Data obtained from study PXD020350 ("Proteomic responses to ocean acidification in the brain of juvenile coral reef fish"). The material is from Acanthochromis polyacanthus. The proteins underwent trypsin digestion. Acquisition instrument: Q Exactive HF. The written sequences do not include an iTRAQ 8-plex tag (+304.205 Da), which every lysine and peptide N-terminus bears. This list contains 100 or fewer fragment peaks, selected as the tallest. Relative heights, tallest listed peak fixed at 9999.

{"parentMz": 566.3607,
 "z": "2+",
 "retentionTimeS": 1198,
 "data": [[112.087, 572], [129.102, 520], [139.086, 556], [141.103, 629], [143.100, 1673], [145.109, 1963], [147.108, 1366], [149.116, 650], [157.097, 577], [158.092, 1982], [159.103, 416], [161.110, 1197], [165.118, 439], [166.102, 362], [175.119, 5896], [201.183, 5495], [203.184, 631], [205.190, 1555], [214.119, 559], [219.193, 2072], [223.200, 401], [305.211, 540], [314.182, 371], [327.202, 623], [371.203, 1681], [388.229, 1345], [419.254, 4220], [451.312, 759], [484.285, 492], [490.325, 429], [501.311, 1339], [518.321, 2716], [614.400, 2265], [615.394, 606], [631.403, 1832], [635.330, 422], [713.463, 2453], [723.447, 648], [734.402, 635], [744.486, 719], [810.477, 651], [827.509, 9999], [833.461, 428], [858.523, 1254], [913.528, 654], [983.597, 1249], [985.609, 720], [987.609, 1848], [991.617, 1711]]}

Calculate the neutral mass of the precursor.
1130.707 Da. Working: subtract the proton mass 1.00728 from the m/z, then multiply by 2.

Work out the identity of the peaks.
  175.119 y1
  388.229 y4
  501.311 y5
  614.400 y6
  713.463 y7
  419.254 b1
  518.321 b2
  631.403 b3
  744.486 b4
  858.523 b6
  158.092 y1-NH3
  314.182 y3-NH3
  371.203 y4-NH3
  484.285 y5-NH3
  490.325 a2
  129.102 internal-GV-CO
  157.097 internal-GV
  214.119 internal-GGV
  327.202 internal-LGGV
  112.087 imm R-NH3
  305.211 whole tag

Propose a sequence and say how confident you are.
#1 NVILGGVR, 99%

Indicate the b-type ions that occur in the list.
b1, b2, b3, b4 and b6.

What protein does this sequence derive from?
E1 ubiquitin-activating enzyme (A0A3Q1GLA4), residues 90 to 97; the same sequence is also encoded elsewhere (other genes: 1).

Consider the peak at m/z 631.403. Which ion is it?
At m/z 631.403 the ion is b3, which denotes the first 3 residues (NVI), charge 1+.

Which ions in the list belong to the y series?
y1, y4, y5, y6 and y7.